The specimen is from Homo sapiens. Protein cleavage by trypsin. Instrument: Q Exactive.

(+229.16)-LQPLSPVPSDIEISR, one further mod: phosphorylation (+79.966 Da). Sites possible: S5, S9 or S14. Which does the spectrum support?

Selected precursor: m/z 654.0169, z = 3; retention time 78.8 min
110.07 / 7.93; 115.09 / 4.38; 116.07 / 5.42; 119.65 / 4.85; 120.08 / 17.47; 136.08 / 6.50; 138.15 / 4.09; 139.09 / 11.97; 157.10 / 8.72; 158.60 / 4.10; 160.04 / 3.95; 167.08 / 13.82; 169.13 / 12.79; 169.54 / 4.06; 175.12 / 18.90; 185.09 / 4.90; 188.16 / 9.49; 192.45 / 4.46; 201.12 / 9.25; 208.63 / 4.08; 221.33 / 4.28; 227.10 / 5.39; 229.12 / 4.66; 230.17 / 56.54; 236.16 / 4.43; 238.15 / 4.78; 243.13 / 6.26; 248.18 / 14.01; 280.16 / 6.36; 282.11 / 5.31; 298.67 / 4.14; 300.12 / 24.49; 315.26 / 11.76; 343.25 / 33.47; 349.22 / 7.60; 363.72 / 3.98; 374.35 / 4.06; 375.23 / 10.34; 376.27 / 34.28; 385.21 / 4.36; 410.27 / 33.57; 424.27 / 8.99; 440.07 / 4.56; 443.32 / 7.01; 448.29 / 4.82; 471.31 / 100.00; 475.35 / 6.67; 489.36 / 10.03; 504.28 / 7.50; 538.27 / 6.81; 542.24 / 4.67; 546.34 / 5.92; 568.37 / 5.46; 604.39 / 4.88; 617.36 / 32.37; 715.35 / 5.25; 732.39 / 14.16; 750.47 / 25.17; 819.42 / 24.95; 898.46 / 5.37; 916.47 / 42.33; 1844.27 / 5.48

Answer: S5 ((+229.16)-LQPLS(+79.97)PVPSDIEISR). The ions y_7 at 819.42 and y_8 at 916.47 fit S5 and not S9. The ions y_5 at 617.36, y_7 at 819.42 and y_8 at 916.47 fit S5 and not S14.

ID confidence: confident
Peak assignments:
y_1: 175.12
y_3: 375.23
y_4: 504.28
y_5: 617.36
y_6: 732.39
y_7: 819.42
y_8: 916.47
b_1: 343.25
b_2: 471.31
b_3: 568.37
y_8-H2O: 898.46
b_5-H3PO4: 750.47
a_1: 315.26
a_2: 443.32
internal PS-CO: 157.10
internal PS-H2O: 167.08
internal PS: 185.09
internal IS: 201.12
internal DI: 229.12
internal IE: 243.13
internal PSD-H2O: 282.11
internal PSD: 300.12
internal PSDIE: 542.24
tag ion: 230.17